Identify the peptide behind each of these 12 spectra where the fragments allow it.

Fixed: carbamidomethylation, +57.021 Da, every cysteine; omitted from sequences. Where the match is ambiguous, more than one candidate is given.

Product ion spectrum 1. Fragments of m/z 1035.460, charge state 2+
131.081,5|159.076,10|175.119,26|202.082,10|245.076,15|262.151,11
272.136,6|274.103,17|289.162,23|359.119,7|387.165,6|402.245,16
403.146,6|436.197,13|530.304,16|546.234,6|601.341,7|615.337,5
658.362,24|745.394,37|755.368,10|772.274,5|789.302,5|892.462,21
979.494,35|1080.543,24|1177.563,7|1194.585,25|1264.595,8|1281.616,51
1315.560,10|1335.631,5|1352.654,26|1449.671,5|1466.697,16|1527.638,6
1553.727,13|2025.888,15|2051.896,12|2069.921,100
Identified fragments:
mz,ion
175.119,y1 +R
289.162,y2 +N
402.245,y3 +I
530.304,y4 +Q
601.341,y5 +A
658.362,y6 +G
745.394,y7 +S
892.462,y8 +F
979.494,y9 +S
1080.543,y10 +T
1194.585,y11 +N
1281.616,y12 +S
1352.654,y13 +A
1466.697,y14 +N
1553.727,y15 +S
159.076,b2 +SA
274.103,b3 +D
403.146,b4 +E
789.302,b8
272.136,y2-NH3
1177.563,y11-NH3
1264.595,y12-NH3
1335.631,y13-NH3
1449.671,y14-NH3
772.274,b8-NH3
131.081,a2
2069.921,prec
202.082,int. NS
245.076,int. DE
359.119,int. DEN
387.165,int. NSNA
Matches:
1. SADENSNASNTSFSGAQINR: 0.65
2. TGDENSNASNTSFSGAQINR: 0.35
The fragments do not clearly separate these candidates.
Measured neutral mass: 2068.905 Da

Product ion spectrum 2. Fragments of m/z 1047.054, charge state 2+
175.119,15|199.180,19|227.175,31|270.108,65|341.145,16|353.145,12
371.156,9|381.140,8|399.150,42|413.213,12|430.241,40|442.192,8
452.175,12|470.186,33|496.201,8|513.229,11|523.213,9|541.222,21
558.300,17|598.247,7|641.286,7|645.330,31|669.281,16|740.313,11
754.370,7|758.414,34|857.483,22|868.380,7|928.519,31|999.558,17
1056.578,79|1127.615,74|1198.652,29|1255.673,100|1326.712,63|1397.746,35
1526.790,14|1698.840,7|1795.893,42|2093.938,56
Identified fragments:
mz,ion
175.119,y1 +R
430.241,y4 +PSA
558.300,y6 +GA
645.330,y7 +S
758.414,y8 +L
857.483,y9 +V
928.519,y10 +A
999.558,y11 +A
1056.578,y12 +G
1127.615,y13 +A
1198.652,y14 +A
1255.673,y15 +G
1326.712,y16 +A
1397.746,y17 +A
1526.790,y18 +E
1698.840,y20 +GD
1795.893,y21 +P
227.175,b2 +LL
413.213,y4-NH3
199.180,a2
270.108,int. PGD
341.145,int. APGD
399.150,int. PGDE
470.186,int. PGDEA
541.222,int. PGDEAA
Matches:
1. LLAPGDEAAGAAGAAVLSGAPSAR: 0.90
Elemental formula: C89H149N27O31
Monoisotopic mass: 2092.0913 Da
Explained intensity: 82%
Bond coverage: 18 of 23
Measured neutral mass: 2092.093 Da

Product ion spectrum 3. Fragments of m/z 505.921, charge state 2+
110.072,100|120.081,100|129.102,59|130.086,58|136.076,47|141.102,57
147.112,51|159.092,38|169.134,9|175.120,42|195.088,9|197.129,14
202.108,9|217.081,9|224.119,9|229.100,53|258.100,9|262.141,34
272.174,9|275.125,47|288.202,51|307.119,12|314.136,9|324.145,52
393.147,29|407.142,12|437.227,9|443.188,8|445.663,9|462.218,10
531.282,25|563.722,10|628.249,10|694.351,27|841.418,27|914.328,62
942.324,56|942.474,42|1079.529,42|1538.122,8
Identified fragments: -
Matches: no peptide assigned
Measured neutral mass: 1009.827 Da

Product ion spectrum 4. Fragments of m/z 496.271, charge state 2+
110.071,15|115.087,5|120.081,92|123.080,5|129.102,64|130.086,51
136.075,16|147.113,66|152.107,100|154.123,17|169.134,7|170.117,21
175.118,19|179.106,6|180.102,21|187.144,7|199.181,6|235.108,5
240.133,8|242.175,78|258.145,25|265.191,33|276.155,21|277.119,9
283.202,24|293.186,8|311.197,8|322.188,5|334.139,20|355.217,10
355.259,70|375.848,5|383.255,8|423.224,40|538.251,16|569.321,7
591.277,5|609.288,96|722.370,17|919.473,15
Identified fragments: -
Matches: unknown
Measured neutral mass: 990.527 Da

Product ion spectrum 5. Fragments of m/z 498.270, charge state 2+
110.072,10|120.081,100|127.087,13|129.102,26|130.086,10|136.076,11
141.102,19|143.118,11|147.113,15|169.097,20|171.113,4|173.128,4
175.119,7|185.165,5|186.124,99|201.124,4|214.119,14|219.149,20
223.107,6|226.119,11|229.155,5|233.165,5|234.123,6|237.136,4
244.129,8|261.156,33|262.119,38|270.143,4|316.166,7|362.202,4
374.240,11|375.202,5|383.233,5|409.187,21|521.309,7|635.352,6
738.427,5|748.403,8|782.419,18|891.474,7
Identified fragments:
mz,ion
147.113,y1 +K
261.156,y2 +N
374.240,y3 +L
521.309,y4 +F
635.352,y5 +N
782.419,y6 +F
214.119,b2 +NV
129.102,y1-H2O
130.086,y1-NH3
244.129,y2-NH3
186.124,a2
234.123,int. FN-CO
262.119,int. FN
375.202,int. NFL
409.187,int. FNF
120.081,imm F
Matches:
1. NVFNFLNK: 0.98
Elemental formula: C47H70N12O12
Monoisotopic mass: 994.5236 Da
Explained intensity: 68%
Bond coverage: 6 of 7
Measured neutral mass: 994.525 Da

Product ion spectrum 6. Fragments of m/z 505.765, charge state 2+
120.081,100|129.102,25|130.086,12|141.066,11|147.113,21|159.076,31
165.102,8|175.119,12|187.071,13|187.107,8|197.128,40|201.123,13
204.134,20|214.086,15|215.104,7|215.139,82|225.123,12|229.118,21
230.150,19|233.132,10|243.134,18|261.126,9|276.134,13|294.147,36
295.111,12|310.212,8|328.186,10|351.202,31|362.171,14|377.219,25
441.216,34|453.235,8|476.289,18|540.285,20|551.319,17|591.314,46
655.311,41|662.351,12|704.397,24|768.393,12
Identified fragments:
mz,ion
147.113,y1 +K
294.147,y2 +M(+15.99)
441.216,y3 +F
540.285,y4 +V
655.311,y5 +D
768.393,y6 +I
243.134,b2 +EL
129.102,y1-H2O
130.086,y1-NH3
230.150,y2-CH4SO
377.219,y3-CH4SO
476.289,y4-CH4SO
591.314,y5-CH4SO
704.397,y6-CH4SO
225.123,b2-H2O
453.235,b4-H2O
215.139,a2
187.107,int. DV-CO
201.123,int. ID-CO
215.104,int. DV
229.118,int. ID
295.111,int. FM(+15.99)
328.186,int. IDV
362.171,int. DVF
120.081,imm F
Matches:
1. ELIDVFM(+15.99)K: 0.98
Elemental formula: C46H75N9O14S
Monoisotopic mass: 1009.5154 Da
Explained intensity: 72%
Bond coverage: 6 of 7
Measured neutral mass: 1009.515 Da

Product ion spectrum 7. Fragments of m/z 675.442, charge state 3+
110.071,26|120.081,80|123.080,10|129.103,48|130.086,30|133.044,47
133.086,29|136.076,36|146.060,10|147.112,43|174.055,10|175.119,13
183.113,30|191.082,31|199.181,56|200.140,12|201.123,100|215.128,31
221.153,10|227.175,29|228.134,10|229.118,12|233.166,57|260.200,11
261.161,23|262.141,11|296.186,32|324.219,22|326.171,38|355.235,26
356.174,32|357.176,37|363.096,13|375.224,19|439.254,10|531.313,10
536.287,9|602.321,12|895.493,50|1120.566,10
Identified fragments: -
Matches: no peptide assigned
Measured neutral mass: 2023.304 Da

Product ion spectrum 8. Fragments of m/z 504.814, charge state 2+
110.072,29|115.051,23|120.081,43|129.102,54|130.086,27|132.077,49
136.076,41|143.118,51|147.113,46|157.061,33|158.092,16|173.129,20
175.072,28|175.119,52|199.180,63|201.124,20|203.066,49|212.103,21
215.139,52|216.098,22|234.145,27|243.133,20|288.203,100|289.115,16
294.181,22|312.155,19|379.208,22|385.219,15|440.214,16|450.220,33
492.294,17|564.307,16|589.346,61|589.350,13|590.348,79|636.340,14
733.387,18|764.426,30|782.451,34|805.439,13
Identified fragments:
mz,ion
147.113,y1 +K
385.219,y3 +HT
782.451,y8
129.102,y1-H2O
130.086,y1-NH3
764.426,y8-H2O
199.180,a2
110.072,imm H
Matches:
1. LLGGGILHTK: 0.55
Measured neutral mass: 1007.613 Da

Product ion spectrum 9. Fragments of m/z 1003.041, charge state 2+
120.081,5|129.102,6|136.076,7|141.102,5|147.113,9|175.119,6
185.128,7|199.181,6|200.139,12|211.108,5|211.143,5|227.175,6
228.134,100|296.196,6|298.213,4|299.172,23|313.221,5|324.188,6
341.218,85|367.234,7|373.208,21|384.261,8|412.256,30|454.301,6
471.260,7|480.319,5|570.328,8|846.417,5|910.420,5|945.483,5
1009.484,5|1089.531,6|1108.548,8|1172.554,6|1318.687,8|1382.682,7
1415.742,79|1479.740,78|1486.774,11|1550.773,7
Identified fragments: -
Matches: no confident match
Measured neutral mass: 2004.067 Da

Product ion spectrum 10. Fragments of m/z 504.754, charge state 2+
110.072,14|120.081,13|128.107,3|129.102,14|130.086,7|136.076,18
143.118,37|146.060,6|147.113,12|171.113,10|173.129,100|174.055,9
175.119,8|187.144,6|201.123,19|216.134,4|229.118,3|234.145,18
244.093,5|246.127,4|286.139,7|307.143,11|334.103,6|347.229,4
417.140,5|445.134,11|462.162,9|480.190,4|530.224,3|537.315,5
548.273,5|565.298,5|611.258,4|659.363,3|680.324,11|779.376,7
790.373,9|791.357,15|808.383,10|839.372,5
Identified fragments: -
Matches: not identified
Measured neutral mass: 1007.493 Da

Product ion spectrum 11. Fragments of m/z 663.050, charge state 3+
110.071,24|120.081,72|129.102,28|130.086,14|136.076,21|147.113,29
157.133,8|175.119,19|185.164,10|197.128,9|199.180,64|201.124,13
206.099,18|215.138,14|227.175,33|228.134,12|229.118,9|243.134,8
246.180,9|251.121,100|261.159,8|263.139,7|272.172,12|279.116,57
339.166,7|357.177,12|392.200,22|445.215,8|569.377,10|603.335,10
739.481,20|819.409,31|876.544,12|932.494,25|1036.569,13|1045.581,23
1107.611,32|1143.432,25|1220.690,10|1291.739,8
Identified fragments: -
Matches: no reliable match
Measured neutral mass: 1986.128 Da

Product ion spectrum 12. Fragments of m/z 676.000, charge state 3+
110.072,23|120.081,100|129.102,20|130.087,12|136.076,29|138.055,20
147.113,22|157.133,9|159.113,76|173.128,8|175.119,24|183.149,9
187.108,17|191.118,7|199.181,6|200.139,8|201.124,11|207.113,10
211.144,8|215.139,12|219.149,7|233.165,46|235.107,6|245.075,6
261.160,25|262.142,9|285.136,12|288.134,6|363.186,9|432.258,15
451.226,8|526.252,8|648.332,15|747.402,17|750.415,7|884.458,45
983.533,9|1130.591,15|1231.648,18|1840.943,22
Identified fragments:
mz,ion
147.113,y1 +K
159.113,y3^2 +GL
884.458,y8
129.102,y1-H2O
130.087,y1-NH3
201.124,a2
110.072,imm H
120.081,imm F
Matches:
1. IDAAEHETKFDVSHEGLK: 0.25
2. YAHDPERQKAVYEEYK: 0.05
The fragments do not clearly separate these candidates.
Measured neutral mass: 2024.978 Da

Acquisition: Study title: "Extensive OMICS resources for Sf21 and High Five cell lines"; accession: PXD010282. The study covers Spodoptera frugiperda and Trichoplusia ni. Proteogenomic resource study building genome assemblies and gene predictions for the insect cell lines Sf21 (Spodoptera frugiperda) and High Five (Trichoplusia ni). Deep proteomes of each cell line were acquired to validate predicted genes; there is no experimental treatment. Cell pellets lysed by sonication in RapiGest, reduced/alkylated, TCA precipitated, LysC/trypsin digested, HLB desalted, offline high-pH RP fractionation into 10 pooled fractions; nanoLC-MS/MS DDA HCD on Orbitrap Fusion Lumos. Peptides were produced with trypsin as the protease. Where isotope peaks gave a fragment's charge, it was converted to its singly charged m/z.